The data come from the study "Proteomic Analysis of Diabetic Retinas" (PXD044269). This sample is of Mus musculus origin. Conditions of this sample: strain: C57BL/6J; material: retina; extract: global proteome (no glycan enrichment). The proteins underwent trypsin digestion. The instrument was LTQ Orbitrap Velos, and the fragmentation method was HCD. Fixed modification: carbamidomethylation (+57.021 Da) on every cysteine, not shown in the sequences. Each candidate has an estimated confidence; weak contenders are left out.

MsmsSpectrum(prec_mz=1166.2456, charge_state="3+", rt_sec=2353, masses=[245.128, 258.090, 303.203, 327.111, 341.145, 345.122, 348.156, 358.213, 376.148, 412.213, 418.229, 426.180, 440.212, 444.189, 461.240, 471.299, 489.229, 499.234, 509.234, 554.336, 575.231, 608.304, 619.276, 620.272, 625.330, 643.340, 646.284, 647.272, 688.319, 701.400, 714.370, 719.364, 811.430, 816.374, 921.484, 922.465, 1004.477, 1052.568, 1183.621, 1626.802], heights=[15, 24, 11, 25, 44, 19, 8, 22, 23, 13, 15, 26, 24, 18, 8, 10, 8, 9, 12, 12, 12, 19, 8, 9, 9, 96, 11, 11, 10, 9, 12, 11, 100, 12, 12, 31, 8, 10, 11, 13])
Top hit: LGDNTYPFLLTFPDYLPCSVMLQPAPQDVGK, fairly high
Modifications: only the fixed ones; Calculated monoisotopic mass: 3495.7095 Da; Precursor mass error: +1.6 ppm; Matched intensity: 84%; Bond coverage: 8 of 30; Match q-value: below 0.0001; Protein match: S-arrestin (Sag, P20443); Location: 112-142; Neutral mass: 3495.715 Da; Stretches of unproven order: L1-L16, P17-V20, L22-Q23, P26-Q27, V29-K31
Fragment matches:
| m/z | ion |
|---|---|
| 303.203 | y3 +VGK |
| 418.229 | y4 +D |
| 643.340 | y6 +PQ |
| 714.370 | y7 +A |
| 811.430 | y8 +P |
| 1052.568 | y10 +LQ |
| 1183.621 | y11 +M |
| 1626.802 | y15 |
| 625.330 | y6-H2O |
| 921.484 | y9-H2O |
| 922.465 | y9-NH3 |
| 461.240 | y9-H2O++ |
| 646.284 | b6-H2O |
| 647.272 | b6-NH3 |
| 1004.477 | b9-NH3 |
| 245.128 | internal PF |
| 258.090 | internal PC |
| 327.111 | internal PCS-H2O |
| 341.145 | internal PQD |
| 345.122 | internal PCS |
| 358.213 | internal PFL |
| 376.148 | internal PDY |
| 440.212 | internal PQDV |
| 444.189 | internal PCSV |
| 471.299 | internal PFLL |
| 509.234 | internal PAPQD |
| 575.231 | internal PCSVM |
| 608.304 | internal PAPQDV |
| 688.319 | internal PCSVML |